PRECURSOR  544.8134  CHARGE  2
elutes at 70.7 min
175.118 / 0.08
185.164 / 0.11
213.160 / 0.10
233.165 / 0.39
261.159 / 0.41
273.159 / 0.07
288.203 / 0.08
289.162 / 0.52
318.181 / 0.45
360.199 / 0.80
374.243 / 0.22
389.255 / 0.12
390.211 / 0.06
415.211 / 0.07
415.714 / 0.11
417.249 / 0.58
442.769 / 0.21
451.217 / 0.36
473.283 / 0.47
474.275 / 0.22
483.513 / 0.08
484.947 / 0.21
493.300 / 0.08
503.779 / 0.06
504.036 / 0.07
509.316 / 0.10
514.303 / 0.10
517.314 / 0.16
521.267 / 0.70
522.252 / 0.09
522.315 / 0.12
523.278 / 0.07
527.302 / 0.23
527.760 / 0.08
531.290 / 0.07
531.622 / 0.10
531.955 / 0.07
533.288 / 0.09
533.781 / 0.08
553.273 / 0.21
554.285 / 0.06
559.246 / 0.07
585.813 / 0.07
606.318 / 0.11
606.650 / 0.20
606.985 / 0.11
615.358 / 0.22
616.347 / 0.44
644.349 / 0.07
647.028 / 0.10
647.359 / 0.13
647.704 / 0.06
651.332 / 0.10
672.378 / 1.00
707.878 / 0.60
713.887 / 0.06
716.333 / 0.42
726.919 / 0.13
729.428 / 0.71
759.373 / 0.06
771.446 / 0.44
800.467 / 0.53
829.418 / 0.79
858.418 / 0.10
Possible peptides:
1. GFIVGAALANR - 0.99
Molecular formula: C49H81N15O13; Calculated monoisotopic mass: 1087.6138 Da; Error: -1.5 ppm; Neutral mass: 1087.612 Da
Peak annotations:
- 672.38: y7
- 360.20: y3
- 729.43: b8
- 417.25: b4
- 800.47: b9
- 289.16: y2
- 473.28: y4
- 318.18: b3
- 771.45: y8
- 616.35: b7
- 261.16: int. FI
- 233.17: int. FI-28
- 527.30: b6-18
- 474.28: b5
- 615.36: y6
- 442.77: y9^2+
- 389.26: a4
- 185.16: int. IV-28
- 213.16: int. IV
- 175.12: y1

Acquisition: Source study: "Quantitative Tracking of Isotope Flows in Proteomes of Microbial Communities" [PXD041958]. Experimental condition: organism: acid mine drainage microbial community; material: biofilm; time: time point 0; setting: laboratory bioreactor, 40 °C, aerobic. The protease here was trypsin. The spectra come from LTQ Orbitrap Velos, and fragmentation was by CID.